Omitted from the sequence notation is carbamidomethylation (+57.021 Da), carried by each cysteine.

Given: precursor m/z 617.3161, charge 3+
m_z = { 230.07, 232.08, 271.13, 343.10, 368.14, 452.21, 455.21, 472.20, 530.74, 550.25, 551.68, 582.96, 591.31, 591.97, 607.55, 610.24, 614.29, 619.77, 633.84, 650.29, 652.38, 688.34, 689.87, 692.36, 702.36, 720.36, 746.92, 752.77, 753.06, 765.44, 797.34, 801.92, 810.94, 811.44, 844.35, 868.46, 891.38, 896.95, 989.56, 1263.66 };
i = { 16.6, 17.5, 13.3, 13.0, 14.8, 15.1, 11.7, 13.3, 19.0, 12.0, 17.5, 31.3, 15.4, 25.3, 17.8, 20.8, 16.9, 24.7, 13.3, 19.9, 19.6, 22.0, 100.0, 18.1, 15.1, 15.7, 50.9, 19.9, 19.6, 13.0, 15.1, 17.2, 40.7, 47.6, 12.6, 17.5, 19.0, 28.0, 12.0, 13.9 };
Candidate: NDEILEFSHIGFTSLK 90%
Modifications: none
Theoretical neutral mass: 1848.9258 Da
Error: +0.4 ppm
Intensity explained: 34%
Cleavages seen: 6 of 15
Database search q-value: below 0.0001
Protein's organism: Flavobacterium johnsoniae
Measured neutral mass: 1848.926 Da
Residues the ladder does not order: E3-I4, L5-F7, S8-H9, G11-K16
Assignments: 689.87 (y12++); 811.44 (y14++ isotope); 810.94 (y14++); 652.38 (y6); 868.46 (y15++); 801.92 (y14-H2O++); 230.07 (b2); 472.20 (b4); 765.44 (y7); 989.56 (y9)

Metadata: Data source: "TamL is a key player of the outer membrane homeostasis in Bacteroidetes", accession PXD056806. Sample source (organism): Flavobacterium johnsoniae. The sample: medium: CYE medium. The proteins underwent trypsin digestion. Instrument: timsTOF Pro.